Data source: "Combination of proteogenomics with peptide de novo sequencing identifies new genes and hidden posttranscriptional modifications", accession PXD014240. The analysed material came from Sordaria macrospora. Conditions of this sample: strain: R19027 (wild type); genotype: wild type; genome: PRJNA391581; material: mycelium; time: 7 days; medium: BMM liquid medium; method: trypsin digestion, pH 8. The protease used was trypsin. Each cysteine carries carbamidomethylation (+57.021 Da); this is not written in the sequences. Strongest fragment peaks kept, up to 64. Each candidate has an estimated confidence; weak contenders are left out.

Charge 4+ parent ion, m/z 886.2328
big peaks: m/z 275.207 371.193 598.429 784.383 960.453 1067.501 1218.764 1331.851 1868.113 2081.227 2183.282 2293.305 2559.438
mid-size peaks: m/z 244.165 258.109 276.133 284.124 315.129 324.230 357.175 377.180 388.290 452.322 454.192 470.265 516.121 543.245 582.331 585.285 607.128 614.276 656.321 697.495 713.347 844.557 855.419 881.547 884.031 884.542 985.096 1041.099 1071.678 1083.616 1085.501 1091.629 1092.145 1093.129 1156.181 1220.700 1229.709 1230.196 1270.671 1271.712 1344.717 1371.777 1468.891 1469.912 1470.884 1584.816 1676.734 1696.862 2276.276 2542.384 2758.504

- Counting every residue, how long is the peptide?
  32 residues.

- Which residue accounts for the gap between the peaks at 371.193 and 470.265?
  The residue matching the gap of 99.072 is valine (V), residue mass 99.068.

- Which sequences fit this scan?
  IQEVDAGAAETFQTNVTGQLHLFNLFVPLIKK
Match confidence: 0.99

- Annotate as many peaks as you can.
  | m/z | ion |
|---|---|
| 1868.113 | y_16 |
| 598.429 | y_5 |
| 2293.305 | y_20-NH3 |
| 2081.227 | y_18 |
| 371.193 | b_3 |
| 784.383 | b_8 |
| 1218.764 | y_10 |
| 1067.501 | b_11-H2O |
| 1331.851 | y_11 |
| 275.207 | y_2 |
| 855.419 | b_9 |
| 1468.891 | y_12 |
| 884.031 | y_15^2 |
| 844.557 | y_7 |
| 713.347 | b_7 |
| 2758.504 | y_24 |
| 656.321 | b_6 |
| 276.133 | internal FQ |
| 258.109 | internal QE |
| 357.175 | internal QEV |
| 452.322 | internal PLIK |
| 1091.629 | y_19^2 |
| 470.265 | b_4 |
| 697.495 | y_6 |
| 1085.501 | b_11 |
| 1071.678 | y_9 |
| 324.230 | internal PLI |
| 1041.099 | y_18^2 |
| 1220.700 | y_21-NH3^2 |
| 315.129 | internal DAGA |
| 388.290 | y_3 |
| 377.180 | internal TFQ |
| 585.285 | b_5 |

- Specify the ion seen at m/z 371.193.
  The m/z 371.193 peak is b_3, meaning the first 3 residues (IQE), charge 1+.

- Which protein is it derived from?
  Short chain dehydrogenase (SMACR_01191, A0A8S8ZXZ9), residues 108 to 139.

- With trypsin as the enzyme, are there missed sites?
  1: after K31.